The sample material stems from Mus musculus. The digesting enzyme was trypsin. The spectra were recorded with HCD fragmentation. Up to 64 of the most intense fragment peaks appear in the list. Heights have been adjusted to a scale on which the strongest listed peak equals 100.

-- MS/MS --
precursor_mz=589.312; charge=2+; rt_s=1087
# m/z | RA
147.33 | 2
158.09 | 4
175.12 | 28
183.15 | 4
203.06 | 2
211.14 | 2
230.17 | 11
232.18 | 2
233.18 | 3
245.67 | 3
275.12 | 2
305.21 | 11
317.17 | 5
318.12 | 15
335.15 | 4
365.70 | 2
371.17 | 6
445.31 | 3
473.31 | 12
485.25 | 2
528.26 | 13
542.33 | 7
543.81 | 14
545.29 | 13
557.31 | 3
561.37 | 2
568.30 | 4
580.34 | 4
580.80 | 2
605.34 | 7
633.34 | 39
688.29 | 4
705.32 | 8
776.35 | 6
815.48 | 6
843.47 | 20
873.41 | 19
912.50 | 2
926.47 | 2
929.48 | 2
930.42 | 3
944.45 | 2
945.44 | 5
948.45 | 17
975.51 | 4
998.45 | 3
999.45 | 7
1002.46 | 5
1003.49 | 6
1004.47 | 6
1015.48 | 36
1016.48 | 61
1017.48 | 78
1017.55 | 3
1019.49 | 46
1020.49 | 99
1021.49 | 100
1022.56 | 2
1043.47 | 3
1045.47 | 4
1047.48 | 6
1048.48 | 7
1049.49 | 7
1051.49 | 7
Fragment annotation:
y1-NH3	158.09
y1	175.12
tag ion	305.21
y2-NH3	318.12
y2	335.15
internal C[Carbamidomethyl]PL	371.17
a2	445.31
b2	473.31
y4-NH3	528.26
y4	545.29
parent-NH3++	580.80
a3	605.34
b3	633.34
y5-NH3	688.29
y5	705.32
y6	776.35
a5	815.48
b5	843.47
Likeliest peptide: [TMTpro]-PAC[Carbamidomethyl]PLC[Carbamidomethyl]R
Estimated confidence: 0.99
Elemental formula: C43[13C]7H85N13[15N]2O13S2 | Calculated monoisotopic mass: 1176.6068 Da | Cleavages seen: 5 of 6 | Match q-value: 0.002